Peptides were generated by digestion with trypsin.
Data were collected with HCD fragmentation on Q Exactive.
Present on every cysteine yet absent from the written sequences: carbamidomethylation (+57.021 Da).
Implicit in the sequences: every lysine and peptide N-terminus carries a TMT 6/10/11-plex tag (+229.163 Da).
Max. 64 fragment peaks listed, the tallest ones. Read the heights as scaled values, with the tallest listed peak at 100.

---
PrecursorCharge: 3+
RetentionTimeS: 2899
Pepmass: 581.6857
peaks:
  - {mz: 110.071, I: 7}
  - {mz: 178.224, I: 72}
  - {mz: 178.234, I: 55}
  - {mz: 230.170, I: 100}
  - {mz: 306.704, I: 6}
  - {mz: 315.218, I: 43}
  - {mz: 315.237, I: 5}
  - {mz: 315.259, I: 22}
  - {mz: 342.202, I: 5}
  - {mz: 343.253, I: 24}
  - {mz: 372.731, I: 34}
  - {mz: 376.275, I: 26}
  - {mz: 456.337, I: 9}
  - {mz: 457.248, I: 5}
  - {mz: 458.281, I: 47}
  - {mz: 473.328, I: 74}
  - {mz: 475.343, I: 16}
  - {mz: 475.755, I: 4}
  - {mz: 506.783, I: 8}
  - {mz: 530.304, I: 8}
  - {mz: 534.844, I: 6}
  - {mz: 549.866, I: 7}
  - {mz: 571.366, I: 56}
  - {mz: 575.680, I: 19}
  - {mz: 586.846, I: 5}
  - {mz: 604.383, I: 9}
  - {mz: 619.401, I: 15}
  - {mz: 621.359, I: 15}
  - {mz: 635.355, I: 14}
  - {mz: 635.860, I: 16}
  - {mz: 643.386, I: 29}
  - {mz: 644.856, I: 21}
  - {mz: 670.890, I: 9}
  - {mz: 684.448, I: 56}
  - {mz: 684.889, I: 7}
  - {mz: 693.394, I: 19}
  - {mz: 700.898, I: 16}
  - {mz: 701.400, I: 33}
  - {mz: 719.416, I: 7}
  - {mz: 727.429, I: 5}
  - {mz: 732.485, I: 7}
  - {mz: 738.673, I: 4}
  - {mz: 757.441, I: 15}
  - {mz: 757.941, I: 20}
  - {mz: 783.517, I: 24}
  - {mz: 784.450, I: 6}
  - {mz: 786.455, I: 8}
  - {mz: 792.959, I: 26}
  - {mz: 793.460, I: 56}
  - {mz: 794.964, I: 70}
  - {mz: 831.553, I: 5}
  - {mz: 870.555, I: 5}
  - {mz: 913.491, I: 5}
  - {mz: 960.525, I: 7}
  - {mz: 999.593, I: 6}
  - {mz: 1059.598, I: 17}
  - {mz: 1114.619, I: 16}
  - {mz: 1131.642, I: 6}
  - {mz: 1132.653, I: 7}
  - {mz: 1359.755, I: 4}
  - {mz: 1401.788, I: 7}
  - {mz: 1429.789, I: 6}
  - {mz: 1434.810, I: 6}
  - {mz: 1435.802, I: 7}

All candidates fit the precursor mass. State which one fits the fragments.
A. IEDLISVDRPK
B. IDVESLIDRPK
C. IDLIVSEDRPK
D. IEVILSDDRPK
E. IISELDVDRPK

C, namely IDLIVSEDRPK. Matched b and y ions stand at 9 for A, 11 for B, 19 for C, 14 for D and 10 for E.

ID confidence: firm, 99%
Labelled peaks: whole tag = 230.170 | y3-NH3^2+ = 306.704 | y3^2+ = 315.218 | a1 = 315.259 | int DLI = 342.202 | b1 = 343.253 | y4^2+ = 372.731 | y1 = 376.275 | b2 = 458.281 | y2 = 473.328 | y7^2+ = 530.304 | b3 = 571.366 | precursor-H2O^3+ = 575.680 | y8^2+ = 586.846 | b9^2+ = 635.860 | y9^2+ = 643.386 | b4 = 684.448 | y10^2+ = 700.898 | y4-NH3 = 727.429 | b5 = 783.517 | b6 = 870.555 | y6 = 960.525 | b7 = 999.593 | y7 = 1059.598 | b8 = 1114.619